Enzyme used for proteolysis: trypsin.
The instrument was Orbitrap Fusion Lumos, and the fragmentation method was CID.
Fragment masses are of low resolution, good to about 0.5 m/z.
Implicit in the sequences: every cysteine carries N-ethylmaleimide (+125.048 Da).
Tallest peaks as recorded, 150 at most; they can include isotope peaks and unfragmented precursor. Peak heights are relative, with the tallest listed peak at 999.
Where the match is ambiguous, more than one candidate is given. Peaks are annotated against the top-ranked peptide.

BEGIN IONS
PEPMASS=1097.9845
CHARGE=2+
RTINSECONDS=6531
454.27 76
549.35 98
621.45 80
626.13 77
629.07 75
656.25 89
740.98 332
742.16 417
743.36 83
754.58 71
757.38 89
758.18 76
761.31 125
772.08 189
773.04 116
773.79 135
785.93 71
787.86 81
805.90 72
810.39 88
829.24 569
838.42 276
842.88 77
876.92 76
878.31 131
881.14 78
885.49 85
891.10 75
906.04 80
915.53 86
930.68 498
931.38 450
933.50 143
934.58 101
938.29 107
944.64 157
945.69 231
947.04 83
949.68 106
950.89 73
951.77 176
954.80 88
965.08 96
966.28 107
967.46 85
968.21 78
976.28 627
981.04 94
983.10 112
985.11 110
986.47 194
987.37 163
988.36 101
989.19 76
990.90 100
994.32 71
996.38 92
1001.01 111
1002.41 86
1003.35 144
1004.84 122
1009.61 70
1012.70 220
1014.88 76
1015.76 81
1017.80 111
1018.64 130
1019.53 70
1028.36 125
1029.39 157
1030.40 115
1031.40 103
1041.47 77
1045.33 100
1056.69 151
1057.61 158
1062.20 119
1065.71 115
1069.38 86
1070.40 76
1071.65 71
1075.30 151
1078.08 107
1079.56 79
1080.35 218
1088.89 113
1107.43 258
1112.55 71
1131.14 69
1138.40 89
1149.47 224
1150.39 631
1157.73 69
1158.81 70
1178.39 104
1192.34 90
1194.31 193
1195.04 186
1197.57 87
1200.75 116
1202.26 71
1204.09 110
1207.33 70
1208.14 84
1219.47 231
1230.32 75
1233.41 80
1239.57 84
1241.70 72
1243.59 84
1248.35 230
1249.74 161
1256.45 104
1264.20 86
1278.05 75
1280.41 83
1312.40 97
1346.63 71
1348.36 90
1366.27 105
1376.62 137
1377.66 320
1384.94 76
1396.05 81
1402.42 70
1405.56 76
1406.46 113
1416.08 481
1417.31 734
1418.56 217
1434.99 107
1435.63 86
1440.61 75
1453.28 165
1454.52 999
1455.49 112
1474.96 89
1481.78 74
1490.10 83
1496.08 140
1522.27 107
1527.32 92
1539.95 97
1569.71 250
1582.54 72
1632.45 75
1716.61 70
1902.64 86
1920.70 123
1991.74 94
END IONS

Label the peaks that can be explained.
* 742.16 = y7
* 829.24 = y8 +S
* 976.28 = y9 +F
* 1107.43 = y10 +M
* 1194.31 = y11 +S
* 1454.52 = y13 +PY
* 1569.71 = y14 +D
* 1716.61 = y15 +F
* 951.77 = y17^2 +EG
* 626.13 = b5
* 740.98 = b6 +D
* 1219.47 = b10
* 1366.27 = b11 +F
* 1453.28 = b12 +S
* 1920.70 = b16
* 1991.74 = b17 +A
* 983.10 = b8-H2O
* 1348.36 = b11-H2O
* 1902.64 = y17 or b16-H2O
* 1088.89 = prec-H2O^2
* 1455.49 = y13 M+1

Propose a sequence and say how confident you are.
YEEGFDPYSMFSPEQIAGK
ID confidence: secure

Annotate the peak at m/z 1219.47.
The peak at m/z 1219.47 is b10: the first 10 residues (YEEGFDPYSM), charge 1+.